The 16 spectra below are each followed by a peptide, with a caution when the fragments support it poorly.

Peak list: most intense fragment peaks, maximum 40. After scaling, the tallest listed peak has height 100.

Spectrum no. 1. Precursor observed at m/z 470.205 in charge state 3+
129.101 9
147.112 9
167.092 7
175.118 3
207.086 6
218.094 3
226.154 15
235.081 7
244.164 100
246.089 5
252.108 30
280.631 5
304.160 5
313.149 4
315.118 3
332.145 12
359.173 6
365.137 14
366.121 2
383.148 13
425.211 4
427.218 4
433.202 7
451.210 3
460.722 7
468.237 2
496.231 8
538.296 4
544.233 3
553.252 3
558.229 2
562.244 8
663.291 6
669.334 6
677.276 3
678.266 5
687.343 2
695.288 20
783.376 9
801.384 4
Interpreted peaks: 175.118 -> y1; 280.631 -> b4++; 304.160 -> y2; 332.145 -> b2; 427.218 -> b3-H2O; 433.202 -> y3; 544.233 -> y4-H2O; 562.244 -> y4; 663.291 -> y5
Possible peptides:
1) HH(cam)LDGETEEER (outside chance, 20%)
2) H(cam)HLDGETEEER (outside chance, 15%)
The site of the modification is ambiguous.

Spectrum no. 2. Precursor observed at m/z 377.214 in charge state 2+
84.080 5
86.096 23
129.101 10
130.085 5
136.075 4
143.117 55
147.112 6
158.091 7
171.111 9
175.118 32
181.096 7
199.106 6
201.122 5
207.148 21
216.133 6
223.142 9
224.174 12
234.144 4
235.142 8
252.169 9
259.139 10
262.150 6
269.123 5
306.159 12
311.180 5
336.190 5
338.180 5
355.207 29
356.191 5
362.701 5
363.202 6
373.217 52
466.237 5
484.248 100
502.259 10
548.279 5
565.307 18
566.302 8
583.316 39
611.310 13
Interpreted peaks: 86.096 -> L/I immonium; 143.117 -> a2; 158.091 -> y1-NH3; 171.111 -> b2; 175.118 -> y1; 181.096 -> internal-PT-H2O; 199.106 -> internal-PT; 252.169 -> b3-H2O; 259.139 -> y2-NH3; 355.207 -> y3-H2O; 356.191 -> y3-NH3; 363.202 -> b4-H2O; 373.217 -> y3; 466.237 -> y4-H2O; 484.248 -> y4; 565.307 -> y5-H2O; 583.316 -> y5
Possible peptides:
1) GLVQ(-nh3)PTR (favoured, 75%)

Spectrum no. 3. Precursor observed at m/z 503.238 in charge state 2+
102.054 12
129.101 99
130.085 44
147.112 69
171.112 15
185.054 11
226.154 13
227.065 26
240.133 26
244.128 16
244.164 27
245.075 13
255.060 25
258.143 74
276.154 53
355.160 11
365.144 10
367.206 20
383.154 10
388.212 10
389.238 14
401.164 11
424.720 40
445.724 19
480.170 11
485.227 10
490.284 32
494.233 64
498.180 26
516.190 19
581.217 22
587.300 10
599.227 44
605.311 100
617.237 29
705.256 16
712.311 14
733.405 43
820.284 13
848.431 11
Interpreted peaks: 102.054 -> E immonium; 129.101 -> y1-H2O; 130.085 -> y1-NH3; 147.112 -> y1; 244.128 -> internal-DK; 245.075 -> a2; 255.060 -> b2-H2O; 258.143 -> y2-H2O; 276.154 -> y2; 367.206 -> y6++; 383.154 -> b3-H2O; 389.238 -> y3; 401.164 -> b3; 424.720 -> y7++; 490.284 -> y4; 494.233 -> precursor-H2O++; 498.180 -> b4-H2O; 516.190 -> b4; 587.300 -> y5-H2O; 599.227 -> b5-H2O; 605.311 -> y5; 617.237 -> b5; 712.311 -> b6-H2O; 733.405 -> y6; 848.431 -> y7
Possible peptides:
1) (ac)-DDKDTIEK (probable, 90%)

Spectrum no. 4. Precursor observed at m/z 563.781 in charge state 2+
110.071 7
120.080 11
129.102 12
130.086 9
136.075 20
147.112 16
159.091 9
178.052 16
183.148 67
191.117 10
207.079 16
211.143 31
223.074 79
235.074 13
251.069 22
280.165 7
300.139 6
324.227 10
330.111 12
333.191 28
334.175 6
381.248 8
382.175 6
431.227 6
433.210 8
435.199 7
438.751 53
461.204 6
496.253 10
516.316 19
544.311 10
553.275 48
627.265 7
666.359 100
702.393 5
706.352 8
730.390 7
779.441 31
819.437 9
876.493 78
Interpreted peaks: none
Possible peptides: no peptide assigned

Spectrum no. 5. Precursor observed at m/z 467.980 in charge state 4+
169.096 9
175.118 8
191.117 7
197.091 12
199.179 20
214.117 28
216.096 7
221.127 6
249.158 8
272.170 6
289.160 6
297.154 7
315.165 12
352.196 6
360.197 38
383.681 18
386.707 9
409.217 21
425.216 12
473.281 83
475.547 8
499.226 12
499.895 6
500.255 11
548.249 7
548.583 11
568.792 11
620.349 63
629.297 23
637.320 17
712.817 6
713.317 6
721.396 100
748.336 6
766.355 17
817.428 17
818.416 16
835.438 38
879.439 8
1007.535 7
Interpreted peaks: 175.118 -> y1; 199.179 -> a2; 272.170 -> y2; 383.681 -> y6++; 425.216 -> y10+++; 475.547 -> y11+++; 499.226 -> y12+++; 500.255 -> y4; 548.249 -> y13+++; 548.583 -> y13+++ M+1; 568.792 -> y9++; 629.297 -> y5; 637.320 -> y10++; 712.817 -> y11++; 713.317 -> y11++ M+1; 748.336 -> y12++; 766.355 -> y6; 879.439 -> y7; 1007.535 -> y8
Possible peptides:
1) LIFAC(triox)HEKLHENNPR (probable, 90%)

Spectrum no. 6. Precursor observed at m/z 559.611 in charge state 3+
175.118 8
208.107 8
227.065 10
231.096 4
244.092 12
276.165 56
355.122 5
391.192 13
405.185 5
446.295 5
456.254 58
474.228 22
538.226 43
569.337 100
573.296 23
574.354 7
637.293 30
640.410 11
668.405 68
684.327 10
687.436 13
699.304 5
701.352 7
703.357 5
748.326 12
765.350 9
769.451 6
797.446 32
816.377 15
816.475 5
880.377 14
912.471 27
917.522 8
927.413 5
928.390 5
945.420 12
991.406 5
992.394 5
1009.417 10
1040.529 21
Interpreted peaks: 175.118 -> y1; 244.092 -> internal-N(deam)Q; 276.165 -> y2; 391.192 -> y3; 456.254 -> b4; 474.228 -> y4-CH4SO; 538.226 -> y4; 569.337 -> b5; 573.296 -> y5-CH4SO; 637.293 -> y5; 640.410 -> a6; 668.405 -> b6; 701.352 -> y6-CH4SO; 748.326 -> y6-NH3; 765.350 -> y6; 769.451 -> a7; 797.446 -> b7; 816.377 -> y7-CH4SO; 880.377 -> y7; 912.471 -> b8; 945.420 -> y8-CH4SO; 991.406 -> y8-H2O; 992.394 -> y8-NH3; 1009.417 -> y8; 1040.529 -> b9
Possible peptides:
1) IRADIVEN(deam)QVM(ox)DTR (secure, 99%)

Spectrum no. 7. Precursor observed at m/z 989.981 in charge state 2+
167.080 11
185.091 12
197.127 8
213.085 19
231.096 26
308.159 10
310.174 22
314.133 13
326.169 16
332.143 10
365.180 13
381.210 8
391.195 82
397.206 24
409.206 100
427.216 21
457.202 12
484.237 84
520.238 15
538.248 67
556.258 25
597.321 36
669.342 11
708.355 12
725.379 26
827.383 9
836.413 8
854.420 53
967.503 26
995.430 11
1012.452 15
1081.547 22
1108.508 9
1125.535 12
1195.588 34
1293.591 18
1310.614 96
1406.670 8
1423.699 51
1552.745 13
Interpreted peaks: 197.127 -> a2; 213.085 -> internal-TE-H2O; 231.096 -> internal-TE; 308.159 -> b3-H2O; 310.174 -> y2; 314.133 -> internal-TTE-H2O; 326.169 -> b3; 332.143 -> internal-TTE; 397.206 -> y3; 409.206 -> b4-H2O; 427.216 -> b4; 457.202 -> internal-IDNN; 484.237 -> y4; 538.248 -> b5-H2O; 556.258 -> b5; 597.321 -> y5; 669.342 -> b6; 708.355 -> y6-NH3; 725.379 -> y6; 836.413 -> y7-H2O; 854.420 -> y7; 967.503 -> y8; 995.430 -> b9-NH3; 1012.452 -> b9; 1081.547 -> y9; 1108.508 -> b10-NH3; 1125.535 -> b10; 1195.588 -> y10; 1293.591 -> y11-NH3; 1310.614 -> y11; 1406.670 -> y12-NH3; 1423.699 -> y12; 1552.745 -> y13
Possible peptides:
1) (pyro)-ELTTEIDNNIEQISSYK (favoured, 70%)

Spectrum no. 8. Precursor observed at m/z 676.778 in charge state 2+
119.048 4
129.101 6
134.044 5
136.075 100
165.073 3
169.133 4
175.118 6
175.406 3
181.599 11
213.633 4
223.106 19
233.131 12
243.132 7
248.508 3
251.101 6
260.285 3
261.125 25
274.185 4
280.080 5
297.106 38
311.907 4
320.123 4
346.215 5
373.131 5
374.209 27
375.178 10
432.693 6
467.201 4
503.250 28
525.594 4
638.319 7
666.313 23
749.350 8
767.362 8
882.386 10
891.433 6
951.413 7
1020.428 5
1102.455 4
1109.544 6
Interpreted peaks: 134.044 -> y1; 136.075 -> Y immonium; 223.106 -> internal-SY-CO; 233.131 -> a2; 243.132 -> internal-LE; 251.101 -> internal-SY; 261.125 -> b2; 297.106 -> y2; 346.215 -> a3; 374.209 -> b3; 503.250 -> b4; 638.319 -> a5; 666.313 -> b5; 749.350 -> b6-H2O; 767.362 -> b6; 882.386 -> b7; 951.413 -> b8-H2O
Possible peptides:
1) M(ox)LLEYTDSSYD (secure, 99%)

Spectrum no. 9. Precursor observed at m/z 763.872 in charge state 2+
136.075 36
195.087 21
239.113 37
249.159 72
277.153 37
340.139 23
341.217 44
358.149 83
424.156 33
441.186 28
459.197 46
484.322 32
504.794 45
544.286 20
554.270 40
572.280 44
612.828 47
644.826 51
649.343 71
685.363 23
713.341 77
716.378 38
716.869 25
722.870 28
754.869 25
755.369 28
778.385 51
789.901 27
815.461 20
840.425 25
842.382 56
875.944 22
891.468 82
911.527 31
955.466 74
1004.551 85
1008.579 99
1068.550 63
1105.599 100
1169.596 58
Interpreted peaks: 136.075 -> Y immonium; 195.087 -> internal-GH; 239.113 -> internal-HT; 340.139 -> b3-H2O; 358.149 -> b3; 441.186 -> b4-H2O; 459.197 -> b4; 544.286 -> a5; 554.270 -> b5-H2O; 572.280 -> b5; 644.826 -> y10-H2O++; 649.343 -> y5-CH4SO; 685.363 -> b6; 713.341 -> y5; 754.869 -> precursor-H2O++; 755.369 -> precursor-H2O++ M+1; 778.385 -> y6-CH4SO; 842.382 -> y6; 891.468 -> y7-CH4SO; 955.466 -> y7; 1004.551 -> y8-CH4SO; 1068.550 -> y8; 1105.599 -> y9-CH4SO; 1169.596 -> y9
Possible peptides:
1) YGHTLIQ(deam)PFM(ox)FR (probable, 85%)

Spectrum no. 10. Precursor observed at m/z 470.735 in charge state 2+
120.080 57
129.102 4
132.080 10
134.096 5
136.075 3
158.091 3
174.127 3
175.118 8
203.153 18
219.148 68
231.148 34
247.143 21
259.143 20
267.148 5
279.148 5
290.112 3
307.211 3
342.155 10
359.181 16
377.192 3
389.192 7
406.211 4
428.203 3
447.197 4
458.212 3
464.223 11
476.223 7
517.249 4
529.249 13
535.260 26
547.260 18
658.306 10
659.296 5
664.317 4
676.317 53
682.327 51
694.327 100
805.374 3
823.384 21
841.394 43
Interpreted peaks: 120.080 -> F immonium; 158.091 -> y1-NH3; 175.118 -> y1; 219.148 -> a2; 247.143 -> b2; 458.212 -> y3-H2O; 476.223 -> y3; 529.249 -> y4-H2O; 547.260 -> y4; 676.317 -> y5-H2O; 694.327 -> y5; 823.384 -> y6-H2O; 841.394 -> y6
Possible peptides:
1) VFFAS(fo)WR (uncertain, 50%)

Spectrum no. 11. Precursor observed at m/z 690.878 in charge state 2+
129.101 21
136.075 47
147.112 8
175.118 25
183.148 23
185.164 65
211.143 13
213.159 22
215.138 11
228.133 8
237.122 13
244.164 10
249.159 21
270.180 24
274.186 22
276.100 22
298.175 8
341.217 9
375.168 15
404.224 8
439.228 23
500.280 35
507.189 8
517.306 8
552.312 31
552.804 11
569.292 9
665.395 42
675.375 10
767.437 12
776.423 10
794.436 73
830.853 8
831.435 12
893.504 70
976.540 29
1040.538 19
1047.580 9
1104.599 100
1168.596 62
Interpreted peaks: 136.075 -> Y immonium; 175.118 -> y1; 185.164 -> a2; 213.159 -> b2; 215.138 -> internal-IT; 228.133 -> internal-VGA; 270.180 -> b3; 276.100 -> internal-GAM(ox); 341.217 -> b4; 375.168 -> internal-VGAM(ox); 439.228 -> y3; 552.312 -> y4; 665.395 -> y5; 776.423 -> y6-H2O; 794.436 -> y6; 893.504 -> y7; 976.540 -> y8-CH4SO; 1040.538 -> y8; 1047.580 -> y9-CH4SO; 1104.599 -> y10-CH4SO; 1168.596 -> y10
Possible peptides:
1) IVGAM(ox)VQ(deam)IITYR (secure, 99%)

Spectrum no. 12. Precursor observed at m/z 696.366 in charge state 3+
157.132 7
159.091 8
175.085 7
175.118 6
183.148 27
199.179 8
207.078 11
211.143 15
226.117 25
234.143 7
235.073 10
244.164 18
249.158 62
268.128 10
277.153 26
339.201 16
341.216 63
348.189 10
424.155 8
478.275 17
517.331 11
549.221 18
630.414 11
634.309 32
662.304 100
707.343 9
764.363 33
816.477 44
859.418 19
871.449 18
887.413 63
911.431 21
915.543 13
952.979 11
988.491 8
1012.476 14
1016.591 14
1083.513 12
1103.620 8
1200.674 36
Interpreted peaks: 339.201 -> internal-LPQ; 517.331 -> y5; 549.221 -> b4; 630.414 -> y6; 634.309 -> a5; 662.304 -> b5; 816.477 -> y8; 859.418 -> a7; 887.413 -> b7; 915.543 -> y9; 1016.591 -> y10; 1103.620 -> y11; 1200.674 -> y12
Possible peptides:
1) (fo)-RFC(cam)GLPQPSTVGELGTVLK (probable, 85%)

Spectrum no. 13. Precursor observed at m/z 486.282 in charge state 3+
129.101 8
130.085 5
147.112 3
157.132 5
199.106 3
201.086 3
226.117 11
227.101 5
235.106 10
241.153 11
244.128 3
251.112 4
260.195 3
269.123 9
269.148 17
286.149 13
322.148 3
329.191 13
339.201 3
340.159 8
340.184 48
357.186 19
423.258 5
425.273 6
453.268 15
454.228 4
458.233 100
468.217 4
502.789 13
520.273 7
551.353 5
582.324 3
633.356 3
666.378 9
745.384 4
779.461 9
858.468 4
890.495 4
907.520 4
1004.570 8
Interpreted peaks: 129.101 -> y1-H2O; 130.085 -> y1-NH3; 147.112 -> y1; 241.153 -> a2; 260.195 -> y2; 269.148 -> b2; 339.201 -> internal-IPQ; 340.184 -> b3; 423.258 -> y3; 425.273 -> a4; 453.268 -> b4; 454.228 -> internal-PQID; 502.789 -> y8++; 520.273 -> internal-IDKY; 551.353 -> y4; 582.324 -> internal-PQIDK; 666.378 -> y5; 745.384 -> internal-PQIDKY; 779.461 -> y6; 890.495 -> y7-NH3; 907.520 -> y7; 1004.570 -> y8
Possible peptides:
1) (+26)-IEAIPQIDKYLK (probable, 90%)

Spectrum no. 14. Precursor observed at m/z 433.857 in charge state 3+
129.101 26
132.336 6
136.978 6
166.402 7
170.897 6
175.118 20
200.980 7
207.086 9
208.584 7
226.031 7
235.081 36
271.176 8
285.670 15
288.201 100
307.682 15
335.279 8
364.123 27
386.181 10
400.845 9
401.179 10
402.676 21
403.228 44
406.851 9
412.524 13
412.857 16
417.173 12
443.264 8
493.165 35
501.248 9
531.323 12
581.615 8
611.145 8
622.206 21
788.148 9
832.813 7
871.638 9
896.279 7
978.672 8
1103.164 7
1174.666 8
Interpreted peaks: 175.118 -> y1; 207.086 -> a2; 235.081 -> b2; 271.176 -> y2-NH3; 288.201 -> y2; 364.123 -> b3; 403.228 -> y3; 412.524 -> precursor-CH4SO+++; 412.857 -> precursor-CH4SO+++ M+1; 493.165 -> b4; 531.323 -> y4; 622.206 -> b5
Possible peptides:
1) N(-nh3)HEEEM(ox)KDLR (favoured, 70%)

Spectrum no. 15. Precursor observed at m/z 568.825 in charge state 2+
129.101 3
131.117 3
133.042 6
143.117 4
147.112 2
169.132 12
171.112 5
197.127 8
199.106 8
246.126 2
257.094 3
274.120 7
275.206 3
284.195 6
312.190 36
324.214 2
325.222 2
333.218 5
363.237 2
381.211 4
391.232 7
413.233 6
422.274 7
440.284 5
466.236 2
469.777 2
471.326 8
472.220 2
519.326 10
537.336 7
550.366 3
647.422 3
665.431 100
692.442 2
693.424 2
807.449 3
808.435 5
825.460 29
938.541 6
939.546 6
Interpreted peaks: 129.101 -> y1-H2O; 133.042 -> C(cam) immonium; 147.112 -> y1; 169.132 -> internal-PV-CO; 171.112 -> a2; 197.127 -> internal-PV; 199.106 -> b2; 246.126 -> internal-LC(cam)-CO; 274.120 -> internal-LC(cam); 275.206 -> y2; 284.195 -> a3; 312.190 -> b3; 325.222 -> internal-PVK; 333.218 -> y6++; 391.232 -> internal-PPPV; 413.233 -> y7++; 422.274 -> internal-PPVK; 469.777 -> y8++; 471.326 -> y4; 472.220 -> b4; 519.326 -> internal-PPPVK; 665.431 -> y6; 808.435 -> y7-NH3; 825.460 -> y7; 938.541 -> y8; 939.546 -> y8 M+1
Possible peptides:
1) (fo)-AVLC(cam)PPPVKK (probable, 90%)

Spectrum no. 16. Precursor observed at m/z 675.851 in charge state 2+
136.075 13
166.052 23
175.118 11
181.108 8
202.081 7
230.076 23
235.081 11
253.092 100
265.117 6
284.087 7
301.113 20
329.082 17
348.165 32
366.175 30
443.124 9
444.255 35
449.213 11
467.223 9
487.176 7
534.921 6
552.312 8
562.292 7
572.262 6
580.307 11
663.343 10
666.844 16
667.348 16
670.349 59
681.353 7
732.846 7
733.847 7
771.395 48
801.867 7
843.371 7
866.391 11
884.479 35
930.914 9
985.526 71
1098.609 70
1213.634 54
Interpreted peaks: 175.118 -> y1; 235.081 -> b2-H2O; 253.092 -> b2; 348.165 -> b3-H2O; 366.175 -> b3; 444.255 -> y4; 449.213 -> b4-H2O; 467.223 -> b4; 552.312 -> a5; 562.292 -> b5-H2O; 580.307 -> b5; 663.343 -> b6-H2O; 666.844 -> precursor-H2O++; 667.348 -> precursor-H2O++ M+1; 670.349 -> y6; 681.353 -> b6; 771.395 -> y7; 884.479 -> y8; 985.526 -> y9; 1098.609 -> y10; 1213.634 -> y11
Possible peptides:
1) HDITLTPEPATR (secure, 99%)

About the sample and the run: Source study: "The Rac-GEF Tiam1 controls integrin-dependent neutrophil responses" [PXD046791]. Origin (species): Mus musculus. Experimental condition: material: neutrophils; treatment: fMLP; bait GST-Rac1-G15A; extract: GST-Rac1-G15A pull-down, high-pH reversed-phase fractions. Protease for the digest: trypsin. The peptide ions were fragmented by HCD; the mass spectrometer was Orbitrap Fusion Lumos.